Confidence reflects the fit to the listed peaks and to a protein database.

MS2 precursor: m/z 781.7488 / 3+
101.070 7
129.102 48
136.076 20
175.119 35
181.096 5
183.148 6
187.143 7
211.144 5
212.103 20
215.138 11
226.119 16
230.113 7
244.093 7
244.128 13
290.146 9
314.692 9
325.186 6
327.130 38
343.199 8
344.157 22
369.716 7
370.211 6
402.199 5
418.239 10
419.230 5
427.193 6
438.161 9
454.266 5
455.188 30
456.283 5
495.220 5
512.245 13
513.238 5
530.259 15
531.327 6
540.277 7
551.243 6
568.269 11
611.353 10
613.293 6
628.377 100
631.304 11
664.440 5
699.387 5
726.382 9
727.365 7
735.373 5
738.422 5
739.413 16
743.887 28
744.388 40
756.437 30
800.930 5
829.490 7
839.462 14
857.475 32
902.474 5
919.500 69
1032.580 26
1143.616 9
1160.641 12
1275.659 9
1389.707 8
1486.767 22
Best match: ASDKQTLLPNDQLYQPLKDR (99%)
Modified residues: none
Molecular formula: C102H167N29O34
Intensity explained: 85%
Observed mass: 2342.225 Da
Residues whose order the peaks leave open: A1-K4
Interpreted peaks:
ion	m/z
y1	175.119
y2	290.146
y3	418.239
y4	531.327
y5	628.377
y5^2+	314.692
y6	756.437
y7	919.500
y8	1032.580
y9	1160.641
y10	1275.659
y11	1389.707
y12	1486.767
y12^2+	743.887
b4	402.199
b5	530.259
b6	631.304
b7	744.388
b8	857.475
y5-NH3	611.353
y6-H2O	738.422
y6-NH3	739.413
y6-H2O^2+	369.716
y6-NH3^2+	370.211
y7-NH3	902.474
y9-NH3	1143.616
y12-NH3^2+	735.373
b5-H2O	512.245
b6-H2O	613.293
b7-H2O	726.382
b7-NH3	727.365
b8-H2O	839.462
internal LP-CO	183.148
internal TL-CO	187.143
internal LP	211.144
internal PN	212.103
internal TL	215.138
internal QP	226.119
internal QT	230.113
internal DQ	244.093
internal DK	244.128
internal LPN	325.186
internal PND	327.130
internal QTL	343.199
internal PLKD	454.266
internal PNDQ	455.188
internal QTLL	456.283
internal PNDQL	568.269
imm. Q	101.070
imm. Y	136.076

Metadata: Sample conditions: run type: standard. Tandem mass spectra were obtained by HCD. These are synthetic peptides, not a digest.